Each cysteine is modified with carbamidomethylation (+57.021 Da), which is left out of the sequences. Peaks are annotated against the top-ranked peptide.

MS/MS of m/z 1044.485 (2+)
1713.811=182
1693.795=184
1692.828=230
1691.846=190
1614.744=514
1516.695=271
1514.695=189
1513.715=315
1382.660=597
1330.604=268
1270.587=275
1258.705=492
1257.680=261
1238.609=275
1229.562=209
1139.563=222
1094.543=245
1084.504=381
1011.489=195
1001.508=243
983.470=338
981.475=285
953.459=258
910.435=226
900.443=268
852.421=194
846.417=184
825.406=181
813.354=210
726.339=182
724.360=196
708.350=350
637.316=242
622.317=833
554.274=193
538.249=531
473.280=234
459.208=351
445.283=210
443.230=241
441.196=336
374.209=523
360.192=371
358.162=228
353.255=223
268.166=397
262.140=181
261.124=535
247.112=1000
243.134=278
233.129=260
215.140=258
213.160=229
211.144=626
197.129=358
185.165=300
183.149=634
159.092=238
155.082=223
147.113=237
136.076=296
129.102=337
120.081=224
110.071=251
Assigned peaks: {"imm(H)": 110.071, "imm(W)": 159.092, "a(2)": 215.140, "b(2)": 243.134, "y(2)": 247.112, "b(3)": 358.162, "b(4)-18": 441.196, "b(4)": 459.208, "y(11)": 1229.562, "y(12)": 1330.604, "y(13)": 1516.695, "b(15)-18": 1692.828, "b(15)-17": 1693.795, "y(15)-17": 1713.811}
Best hit: LEDTLWTGLTDTHVQMPM
P(correct): 0.90
PTMs: none
Formula: C91H142N22O30S2
Theoretical neutral mass: 2086.9704 Da
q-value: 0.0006
Taxon: Bos taurus
Precursor neutral mass: 2086.955 Da
Cleavage: one end was not made by the enzyme

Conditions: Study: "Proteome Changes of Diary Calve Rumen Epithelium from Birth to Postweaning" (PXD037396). Organism(s): Bos taurus. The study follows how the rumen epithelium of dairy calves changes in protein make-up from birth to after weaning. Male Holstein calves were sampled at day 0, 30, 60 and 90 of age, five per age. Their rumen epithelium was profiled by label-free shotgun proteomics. Experimental condition: strain: Holstein; material: rumen epithelium. Protease for the digest: trypsin. Instrument: Q Exactive HF; fragmentation: HCD.